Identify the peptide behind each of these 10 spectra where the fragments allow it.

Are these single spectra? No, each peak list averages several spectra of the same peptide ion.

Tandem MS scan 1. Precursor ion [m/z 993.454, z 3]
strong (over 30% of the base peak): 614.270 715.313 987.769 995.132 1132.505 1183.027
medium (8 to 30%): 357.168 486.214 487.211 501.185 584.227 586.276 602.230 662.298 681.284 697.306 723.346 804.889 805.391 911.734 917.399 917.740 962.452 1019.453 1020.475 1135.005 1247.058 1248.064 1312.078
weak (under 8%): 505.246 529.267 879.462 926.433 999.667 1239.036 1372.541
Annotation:
357.168,b3
486.214,b4
487.211,int(QEQT)
501.185,int(DQEQ)
529.267,y5
586.276,a5
614.270,b5
697.306,b6-H2O
715.313,b6
723.346,y7
917.399,y25³⁺
917.740,y25³⁺ iso1
926.433,y17²⁺
987.769,precursor-NH3³⁺
1019.453,y19²⁺
1132.505,y21²⁺
1183.027,y22²⁺
1247.058,y23²⁺
Interpretation: IDQEQTPEDAEDGPPELMFIHGGHTSK, probability 90%
Modifications: none
Calculated monoisotopic mass: 2977.3400 Da

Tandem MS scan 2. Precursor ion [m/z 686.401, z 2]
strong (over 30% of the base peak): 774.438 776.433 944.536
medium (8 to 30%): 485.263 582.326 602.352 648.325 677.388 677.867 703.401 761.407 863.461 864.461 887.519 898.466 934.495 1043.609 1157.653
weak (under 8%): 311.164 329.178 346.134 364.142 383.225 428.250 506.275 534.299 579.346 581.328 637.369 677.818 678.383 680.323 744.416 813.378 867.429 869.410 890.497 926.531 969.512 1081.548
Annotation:
311.164,b3-H2O
329.178,b3
428.250,b4
485.263,b5
581.328,b6-NH3
602.352,y5
677.388,precursor-H2O²⁺
703.401,y6
774.438,y7
887.519,y8
926.531,y9-H2O
944.536,y9
1043.609,y10
1157.653,y11
Interpretation: ITNVGLATSLNIR, probability 99%
Modifications: none
Calculated monoisotopic mass: 1370.7882 Da

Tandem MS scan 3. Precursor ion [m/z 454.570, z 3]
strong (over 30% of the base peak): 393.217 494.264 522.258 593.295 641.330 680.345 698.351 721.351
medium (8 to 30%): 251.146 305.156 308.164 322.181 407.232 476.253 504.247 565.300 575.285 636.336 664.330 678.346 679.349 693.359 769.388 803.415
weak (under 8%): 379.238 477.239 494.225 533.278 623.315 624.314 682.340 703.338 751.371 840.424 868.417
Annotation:
251.146,b2
305.156,y2-NH3
308.164,b3
322.181,y2
379.238,a4
393.217,y3
407.232,b4
476.253,y4-H2O
477.239,y4-NH3
494.264,y4
504.247,b5-H2O
522.258,b5
565.300,a6
575.285,b6-H2O
593.295,b6
623.315,y5-H2O
636.336,a7
641.330,y5
664.330,b7
680.345,y6-H2O
693.359,a8
698.351,y6
703.338,b8-H2O
721.351,b8
751.371,y7-H2O
769.388,y7
840.424,y8
868.417,b9
Interpretation: HLGVDAAGFTAFR, probability 99%
Modifications: none
Calculated monoisotopic mass: 1360.6888 Da

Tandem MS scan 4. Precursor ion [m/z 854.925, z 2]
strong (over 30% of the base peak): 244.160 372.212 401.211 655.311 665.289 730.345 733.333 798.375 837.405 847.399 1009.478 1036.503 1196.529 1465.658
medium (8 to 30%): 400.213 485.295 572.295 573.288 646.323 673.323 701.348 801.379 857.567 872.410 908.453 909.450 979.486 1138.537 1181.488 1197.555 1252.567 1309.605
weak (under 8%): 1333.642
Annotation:
244.160,y2
372.212,a5
400.213,b5
572.295,y5
655.311,y12²⁺
673.323,b7
730.345,b8
733.333,b15²⁺
798.375,y16²⁺
801.379,b9
837.405,y7
872.410,b10
908.453,y8
909.450,y8 iso1
979.486,y9
1009.478,b11
1036.503,y10
1196.529,y11
1309.605,y12
1465.658,b15
Interpretation: IGGTALC(cam)GAAHQNVDPK, probability 99%
Modifications: carbamidomethylation on C7
Calculated monoisotopic mass: 1707.8363 Da

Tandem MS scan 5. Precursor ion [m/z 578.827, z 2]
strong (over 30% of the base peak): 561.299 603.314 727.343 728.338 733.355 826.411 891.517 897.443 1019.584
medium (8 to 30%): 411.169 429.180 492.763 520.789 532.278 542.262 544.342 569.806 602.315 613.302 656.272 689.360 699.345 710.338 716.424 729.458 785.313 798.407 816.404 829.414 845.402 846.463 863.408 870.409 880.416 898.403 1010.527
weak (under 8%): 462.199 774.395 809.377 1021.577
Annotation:
411.169,b3-H2O
429.180,b3
542.262,b4
544.342,y5
569.806,precursor-H2O²⁺
613.302,b5
699.345,a6
727.343,b6
728.338,b6 iso1
798.407,a7
809.377,b7-NH3
826.411,b7
880.416,b8-NH3
891.517,y8
897.443,b8
1010.527,b9
1019.584,y9
Interpretation: HQYLANVALK, probability 99%
Modifications: none
Calculated monoisotopic mass: 1155.6400 Da

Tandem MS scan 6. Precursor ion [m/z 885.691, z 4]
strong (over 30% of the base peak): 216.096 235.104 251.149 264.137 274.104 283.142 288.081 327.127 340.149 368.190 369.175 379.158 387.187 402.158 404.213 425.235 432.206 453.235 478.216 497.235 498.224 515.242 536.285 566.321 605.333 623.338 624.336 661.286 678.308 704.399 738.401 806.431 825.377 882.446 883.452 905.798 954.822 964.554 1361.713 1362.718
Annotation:
274.104,int(GES)
283.142,int(PNA)
288.081,int(GDD)
369.175,b4-H2O
379.158,int(SQY)
387.187,b4
402.158,int(GESQ)
497.235,b5-H2O
498.224,b5-NH3
515.242,b5
605.333,y5
661.286,b6-NH3
678.308,b6
704.399,y6
806.431,y14²⁺
825.377,b7
905.798,y25³⁺
954.822,y26³⁺
964.554,y8
1361.713,y12
1362.718,y12 iso1
Interpretation: LGESQYFAGDDFSLADLVHLPNADFLVNRTSK, probability 90%
Modifications: none
Calculated monoisotopic mass: 3538.7369 Da

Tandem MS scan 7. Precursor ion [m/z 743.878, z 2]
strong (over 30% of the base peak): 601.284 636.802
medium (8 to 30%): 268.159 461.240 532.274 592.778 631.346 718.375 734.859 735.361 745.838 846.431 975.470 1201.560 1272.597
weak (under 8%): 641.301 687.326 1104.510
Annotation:
268.159,b3-H2O
461.240,y4
532.274,y5
601.284,y11²⁺
631.346,y6
636.802,y12²⁺
641.301,b6
687.326,y13²⁺
718.375,y7
734.859,precursor-H2O²⁺
735.361,precursor-NH3²⁺
846.431,y8
975.470,y9
1104.510,y10
1201.560,y11
1272.597,y12
Interpretation: ITAPEEQSVAANTR, probability 99%
Modifications: none
Calculated monoisotopic mass: 1485.7423 Da

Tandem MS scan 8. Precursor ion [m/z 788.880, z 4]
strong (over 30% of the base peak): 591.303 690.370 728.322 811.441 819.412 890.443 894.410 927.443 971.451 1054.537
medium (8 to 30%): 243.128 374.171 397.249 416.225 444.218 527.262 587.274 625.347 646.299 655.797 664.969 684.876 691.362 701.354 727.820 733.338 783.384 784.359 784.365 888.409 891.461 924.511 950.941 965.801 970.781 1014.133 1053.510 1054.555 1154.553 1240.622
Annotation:
243.128,b2
374.171,b3
397.249,y3
625.347,y5
784.365,precursor-H2O⁴⁺
811.441,y6
890.443,y15-H2O²⁺
924.511,y7
970.781,y26³⁺
Interpretation: IEMVTTDSHGNVAAWTAEGEEIWEVHLK, probability 60%

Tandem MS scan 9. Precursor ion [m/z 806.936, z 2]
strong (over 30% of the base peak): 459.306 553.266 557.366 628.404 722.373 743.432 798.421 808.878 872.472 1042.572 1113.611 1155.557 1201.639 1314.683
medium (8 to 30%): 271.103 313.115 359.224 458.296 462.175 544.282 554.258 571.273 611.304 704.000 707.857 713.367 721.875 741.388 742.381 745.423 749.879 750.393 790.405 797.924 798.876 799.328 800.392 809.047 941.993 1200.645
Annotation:
458.296,y4
553.266,b7-H2O
554.258,b7-NH3
557.366,y5
571.273,b7
628.404,y6
713.367,y15-NH3²⁺
721.875,y15²⁺
722.373,y15²⁺ iso1
741.388,b9
743.432,y7
750.393,y16²⁺
797.924,precursor-H2O²⁺
798.421,precursor-NH3²⁺
872.472,y8
1042.572,y10
1113.611,y11
1155.557,b13
1200.645,y12
1314.683,y14
Interpretation: IGQGGSAGLEDAVVLAR, probability 99%
Modifications: none
Calculated monoisotopic mass: 1611.8580 Da

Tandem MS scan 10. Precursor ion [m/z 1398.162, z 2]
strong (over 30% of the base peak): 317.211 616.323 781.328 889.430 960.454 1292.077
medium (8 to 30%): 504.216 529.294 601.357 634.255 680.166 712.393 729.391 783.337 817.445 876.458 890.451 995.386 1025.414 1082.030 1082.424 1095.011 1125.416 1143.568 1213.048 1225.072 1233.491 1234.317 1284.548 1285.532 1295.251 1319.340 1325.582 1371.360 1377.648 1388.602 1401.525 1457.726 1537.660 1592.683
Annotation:
317.211,y3
529.294,y5
616.323,y6
634.255,b5
712.393,y7-NH3
729.391,y7
781.328,b6
889.430,y8
960.454,y9
1292.077,y25²⁺
1457.726,y15
1537.660,b14
Interpretation: IVC(cam)TC(cam)FN(deam)GASNIAQAGGLAC(cam)LSPDGLK, probability 70%; or IVC(cam)TC(cam)FNGASN(deam)IAQAGGLAC(cam)LSPDGLK, probability 15%
Localization is not certain.

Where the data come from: The sample analysed here came from Zea mays. Fragmentation mode: CID.